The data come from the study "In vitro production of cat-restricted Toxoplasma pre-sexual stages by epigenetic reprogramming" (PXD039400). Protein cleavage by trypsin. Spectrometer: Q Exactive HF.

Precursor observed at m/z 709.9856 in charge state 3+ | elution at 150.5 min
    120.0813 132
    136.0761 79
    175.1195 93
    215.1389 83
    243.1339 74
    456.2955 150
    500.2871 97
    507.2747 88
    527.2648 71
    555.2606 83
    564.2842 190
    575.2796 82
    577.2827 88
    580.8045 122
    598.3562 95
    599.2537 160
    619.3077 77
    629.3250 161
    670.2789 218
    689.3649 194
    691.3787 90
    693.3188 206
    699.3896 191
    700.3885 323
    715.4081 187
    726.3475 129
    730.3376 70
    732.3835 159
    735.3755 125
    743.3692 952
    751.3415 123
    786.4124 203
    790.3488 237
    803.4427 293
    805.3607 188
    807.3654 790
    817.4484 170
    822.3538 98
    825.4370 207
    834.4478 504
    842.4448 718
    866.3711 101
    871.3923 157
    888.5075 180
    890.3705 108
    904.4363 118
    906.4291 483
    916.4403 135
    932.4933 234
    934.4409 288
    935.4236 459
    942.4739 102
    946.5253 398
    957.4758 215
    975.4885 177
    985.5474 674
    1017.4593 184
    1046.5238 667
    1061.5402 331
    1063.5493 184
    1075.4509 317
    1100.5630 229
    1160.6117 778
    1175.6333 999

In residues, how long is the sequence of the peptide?
18 residues in total.

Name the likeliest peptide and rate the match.
APEAWDYGQGFVNEEM[Oxidation]IR
Estimated confidence: 0.99

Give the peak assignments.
[(120.08, "immonium F"), (136.08, "immonium Y"), (175.12, "y1+"), (500.29, "y4-CH4SO+"), (527.26, "y8++"), (555.26, "b5+"), (564.28, "y4+"), (629.33, "y5-CH4SO+"), (670.28, "b6+"), (693.32, "y5+"), (743.37, "y6-CH4SO+"), (790.35, "y6-NH3+"), (807.37, "y6+"), (842.44, "y7-CH4SO+"), (871.39, "y14-H2O++"), (890.37, "b8+"), (906.43, "y7+"), (1046.52, "y9-CH4SO+"), (1075.45, "b10+")]

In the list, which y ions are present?
y1, y4, y5, y6, y7 and y8.

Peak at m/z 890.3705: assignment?
m/z 890.3705 is labelled b8+, which refers to the first 8 residues (APEAWDYG), charge 1+.

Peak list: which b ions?
b5, b6, b8 and b10.

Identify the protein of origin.
NADH-cytochrome b5 reductase 3 (CYB5R3, P00387, Homo sapiens), residues 242 to 259.